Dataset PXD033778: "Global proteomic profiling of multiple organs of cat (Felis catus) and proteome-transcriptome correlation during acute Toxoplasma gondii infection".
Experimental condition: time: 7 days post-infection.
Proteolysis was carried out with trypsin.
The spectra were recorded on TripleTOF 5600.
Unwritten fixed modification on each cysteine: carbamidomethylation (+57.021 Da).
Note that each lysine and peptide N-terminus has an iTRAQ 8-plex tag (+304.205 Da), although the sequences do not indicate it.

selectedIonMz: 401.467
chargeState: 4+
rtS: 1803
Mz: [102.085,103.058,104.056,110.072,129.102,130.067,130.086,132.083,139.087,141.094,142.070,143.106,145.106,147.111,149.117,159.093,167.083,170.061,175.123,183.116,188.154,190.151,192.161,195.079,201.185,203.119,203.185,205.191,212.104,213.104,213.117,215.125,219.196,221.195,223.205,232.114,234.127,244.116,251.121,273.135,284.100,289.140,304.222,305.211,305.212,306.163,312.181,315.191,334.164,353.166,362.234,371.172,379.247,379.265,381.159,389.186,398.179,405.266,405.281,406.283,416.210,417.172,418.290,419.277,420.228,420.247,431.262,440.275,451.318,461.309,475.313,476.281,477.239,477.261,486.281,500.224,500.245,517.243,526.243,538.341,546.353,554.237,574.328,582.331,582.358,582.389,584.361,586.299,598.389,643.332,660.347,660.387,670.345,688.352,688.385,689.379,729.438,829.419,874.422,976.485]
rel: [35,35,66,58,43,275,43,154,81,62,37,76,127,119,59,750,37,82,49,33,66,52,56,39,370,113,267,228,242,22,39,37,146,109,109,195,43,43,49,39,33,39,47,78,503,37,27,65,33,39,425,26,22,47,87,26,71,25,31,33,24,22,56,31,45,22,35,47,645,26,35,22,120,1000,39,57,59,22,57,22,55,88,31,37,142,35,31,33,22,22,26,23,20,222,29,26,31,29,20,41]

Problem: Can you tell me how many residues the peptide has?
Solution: Length: 8 residues.

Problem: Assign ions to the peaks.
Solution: 477.261 [b2] | 159.093 [imm. W] | 451.318 [y1] | 305.212 [intact tag] | 362.234 [b1] | 688.352 [b4] | 582.358 [y2] | 398.179 [int(PNW)] | 670.345 [b4-H2O]

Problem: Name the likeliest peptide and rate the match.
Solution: GDPNWFMK (secure, 99%)

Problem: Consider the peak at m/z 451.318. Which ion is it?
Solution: m/z 451.318 represents y1, namely the last residue (K), charge 1+.